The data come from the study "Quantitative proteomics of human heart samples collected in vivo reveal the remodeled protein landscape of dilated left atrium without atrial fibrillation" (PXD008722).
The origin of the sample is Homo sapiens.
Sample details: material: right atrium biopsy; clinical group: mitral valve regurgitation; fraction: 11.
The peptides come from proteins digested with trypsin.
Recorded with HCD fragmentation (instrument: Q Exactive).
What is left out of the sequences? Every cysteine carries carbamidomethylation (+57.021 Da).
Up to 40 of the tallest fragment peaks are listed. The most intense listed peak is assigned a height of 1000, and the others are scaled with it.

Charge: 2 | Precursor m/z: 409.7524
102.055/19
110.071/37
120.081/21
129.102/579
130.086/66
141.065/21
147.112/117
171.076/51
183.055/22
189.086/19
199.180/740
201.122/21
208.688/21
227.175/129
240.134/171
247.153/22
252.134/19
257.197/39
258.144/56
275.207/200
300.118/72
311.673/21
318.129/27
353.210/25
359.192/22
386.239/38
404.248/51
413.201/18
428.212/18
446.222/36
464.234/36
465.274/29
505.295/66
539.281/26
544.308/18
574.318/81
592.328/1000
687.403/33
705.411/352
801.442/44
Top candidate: IISTEKK
Match confidence: 99%
Calculated mass: 817.4909 Da
Error: -0.8 ppm
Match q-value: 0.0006
Protein: Titin (TTN, Q8WZ42)
Location: 5565-5571
Measured neutral mass: 817.490 Da
Order not fixed by the main ion series: none
Ions assigned:
m/z 147.112: y1
m/z 275.207: y2
m/z 404.248: y3
m/z 505.295: y4
m/z 592.328: y5
m/z 705.411: y6
m/z 353.210: y6++
m/z 227.175: b2
m/z 129.102: y1-H2O
m/z 130.086: y1-NH3
m/z 257.197: y2-H2O
m/z 386.239: y3-H2O
m/z 574.318: y5-H2O
m/z 687.403: y6-H2O
m/z 199.180: a2
m/z 171.076: internal ST-H2O
m/z 189.086: internal ST
m/z 201.122: internal IS
m/z 240.134: internal EK-H2O
m/z 258.144: internal EK
m/z 300.118: internal STE-H2O
m/z 318.129: internal STE
m/z 359.192: internal TEK
m/z 446.222: internal STEK
m/z 102.055: immonium E